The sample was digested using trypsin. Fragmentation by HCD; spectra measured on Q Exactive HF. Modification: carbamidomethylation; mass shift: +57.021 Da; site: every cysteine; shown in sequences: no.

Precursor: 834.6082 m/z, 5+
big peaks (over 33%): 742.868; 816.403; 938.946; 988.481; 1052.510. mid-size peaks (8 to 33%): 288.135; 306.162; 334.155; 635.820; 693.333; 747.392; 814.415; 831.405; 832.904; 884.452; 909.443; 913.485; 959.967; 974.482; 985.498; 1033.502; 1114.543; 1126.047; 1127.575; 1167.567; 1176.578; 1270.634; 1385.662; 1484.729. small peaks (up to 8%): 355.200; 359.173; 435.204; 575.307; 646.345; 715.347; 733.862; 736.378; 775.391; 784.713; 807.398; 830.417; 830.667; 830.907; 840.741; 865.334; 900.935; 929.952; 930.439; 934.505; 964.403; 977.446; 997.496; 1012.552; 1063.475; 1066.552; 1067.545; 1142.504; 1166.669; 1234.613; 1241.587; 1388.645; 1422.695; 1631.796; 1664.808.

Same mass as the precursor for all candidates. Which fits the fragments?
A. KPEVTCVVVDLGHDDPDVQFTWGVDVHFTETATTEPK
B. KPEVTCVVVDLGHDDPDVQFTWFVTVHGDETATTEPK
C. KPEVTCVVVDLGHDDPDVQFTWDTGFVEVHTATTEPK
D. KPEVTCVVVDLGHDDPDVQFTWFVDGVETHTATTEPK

Pick D, KPEVTCVVVDLGHDDPDVQFTWFVDGVETHTATTEPK. Tally of matched b and y ions: 23 for A, 27 for B, 24 for C and 32 for D.

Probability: 0.99
Annotation: 288.135 internal TW, 306.162 internal WF-CO, 334.155 internal WF, 355.200 b3, 359.173 internal CVV, 435.204 internal FTW, 575.307 y5, 635.820 y12^2, 646.345 y6, 693.333 y13^2, 715.347 b6, 733.862 y14-H2O^2, 742.868 y14^2, 747.392 y7, 775.391 b14^2, 784.713 b21^3, 807.398 y15-H2O^2, 814.415 b7, 816.403 y15^2, 832.904 b15^2, 884.452 y8, 900.935 y16-NH3^2, 909.443 y16^2, 913.485 b8, 930.439 b17-NH3^2, 938.946 b17^2, 959.967 y17^2, 985.498 y9, 988.481 b18^2, 1012.552 b9, 1033.502 y18^2, 1052.510 b19^2, 1114.543 y10, 1126.047 b20^2, 1127.575 b10, 1167.567 b21-H2O^2, 1176.578 b21^2, 1270.634 y12, 1385.662 y13, 1484.729 y14, 1631.796 y15, 1664.808 b15